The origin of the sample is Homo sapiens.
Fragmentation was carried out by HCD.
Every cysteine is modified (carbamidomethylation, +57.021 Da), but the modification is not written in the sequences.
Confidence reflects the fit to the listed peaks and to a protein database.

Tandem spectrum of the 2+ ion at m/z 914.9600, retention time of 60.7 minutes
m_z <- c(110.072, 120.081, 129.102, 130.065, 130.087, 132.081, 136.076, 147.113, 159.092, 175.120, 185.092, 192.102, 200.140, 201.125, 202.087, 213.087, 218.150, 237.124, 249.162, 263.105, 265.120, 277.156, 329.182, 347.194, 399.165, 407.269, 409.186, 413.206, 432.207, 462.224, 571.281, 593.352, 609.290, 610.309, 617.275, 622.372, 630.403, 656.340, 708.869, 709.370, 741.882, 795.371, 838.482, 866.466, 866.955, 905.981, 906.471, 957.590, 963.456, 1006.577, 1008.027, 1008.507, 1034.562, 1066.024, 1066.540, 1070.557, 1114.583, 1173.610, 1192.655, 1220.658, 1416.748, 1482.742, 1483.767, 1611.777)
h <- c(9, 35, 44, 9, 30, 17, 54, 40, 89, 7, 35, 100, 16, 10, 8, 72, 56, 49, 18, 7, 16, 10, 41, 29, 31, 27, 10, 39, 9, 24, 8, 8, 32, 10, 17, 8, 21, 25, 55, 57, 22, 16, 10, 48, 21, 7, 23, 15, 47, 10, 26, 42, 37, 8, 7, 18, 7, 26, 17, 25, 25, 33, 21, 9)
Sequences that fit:
  PSLDSRPLPAWFDEAK | 90%
Mods: none
Chemical formula: C84H125N21O25
Precursor error: -5.5 ppm
Cleavages seen: 10 of 15
Protein: Tissue alpha-L-fucosidase (FUCA1, P04066)
Organism: Homo sapiens
Annotation: 159.09 is W immonium, 709.37 is y12(2+)+i, 218.15 is y2, 708.87 is y12(2+), 866.47 is b8, 963.46 is y8, 129.10 is y1-18, 329.18 is y3-18, 147.11 is y1, 413.21 is b4, 1034.56 is b10, 120.08 is F immonium, 185.09 is b2, 1482.74 is b13, 609.29 is y5, 130.09 is y1-17, 347.19 is y3, 1173.61 is y10, 656.34 is b6, 1416.75 is y12, 1220.66 is b11, 462.22 is y4, 741.88 is b13(2+), 617.28 is int PAWFD, 1192.66 is a11, 200.14 is y2-18, 795.37 is y6, 838.48 is a8, 201.13 is y2-17, 1006.58 is a10, 1611.78 is b14, 263.11 is int FD